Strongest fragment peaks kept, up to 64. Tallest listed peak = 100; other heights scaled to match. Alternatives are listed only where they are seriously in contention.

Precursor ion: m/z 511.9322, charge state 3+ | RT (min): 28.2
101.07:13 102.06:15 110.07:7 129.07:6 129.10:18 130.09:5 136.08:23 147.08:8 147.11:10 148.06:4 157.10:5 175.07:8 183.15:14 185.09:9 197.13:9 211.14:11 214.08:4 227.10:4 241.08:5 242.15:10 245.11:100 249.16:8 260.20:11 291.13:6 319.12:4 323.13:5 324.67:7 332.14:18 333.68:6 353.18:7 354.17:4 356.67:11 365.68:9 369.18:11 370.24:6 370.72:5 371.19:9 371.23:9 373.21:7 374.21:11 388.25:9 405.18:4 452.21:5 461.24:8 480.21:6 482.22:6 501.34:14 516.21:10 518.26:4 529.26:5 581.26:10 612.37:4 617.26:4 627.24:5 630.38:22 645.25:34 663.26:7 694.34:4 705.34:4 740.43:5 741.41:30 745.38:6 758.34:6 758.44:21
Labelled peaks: 147.11 (y1 +K), 260.20 (y2 +L), 388.25 (y3 +Q), 501.34 (y4 +I), 630.38 (y5 +E), 758.44 (y6 +Q), 663.26 (b5), 694.34 (b11 2+), 129.10 (y1-H2O), 130.09 (y1-NH3), 370.24 (y3-H2O), 371.23 (y3-NH3), 612.37 (y5-H2O), 740.43 (y6-H2O), 741.41 (y6-NH3), 370.72 (y6-H2O 2+), 241.08 (b2-H2O), 369.18 (b3-H2O), 185.09 (b3-H2O 2+), 516.21 (b4-H2O), 645.25 (b5-H2O), 323.13 (b5-H2O 2+), 758.34 (b6-H2O), 102.06 (a1), 353.18 (internal-ELQ-H2O), 371.19 (internal-ELQ), 405.18 (internal-EKM(+15.99)), 518.26 (internal-KM(+15.99)EL), 101.07 (Imm-Q)
Best hit: EEKM(+15.99)ELQEIQLK
Match probability: 0.50
Not ruled out: EEKM(+15.99)EIQEIQLK, 0.50
The I/L forms fit the peaks equally well.

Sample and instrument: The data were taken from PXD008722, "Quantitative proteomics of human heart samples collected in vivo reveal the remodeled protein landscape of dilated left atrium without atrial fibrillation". In terms of species, the sample is from Homo sapiens. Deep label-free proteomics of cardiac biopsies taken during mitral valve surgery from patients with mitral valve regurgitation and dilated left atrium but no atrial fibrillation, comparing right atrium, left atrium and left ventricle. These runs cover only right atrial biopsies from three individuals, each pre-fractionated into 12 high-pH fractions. The protease here was trypsin. Tandem mass spectra were obtained on Q Exactive by means of HCD fragmentation.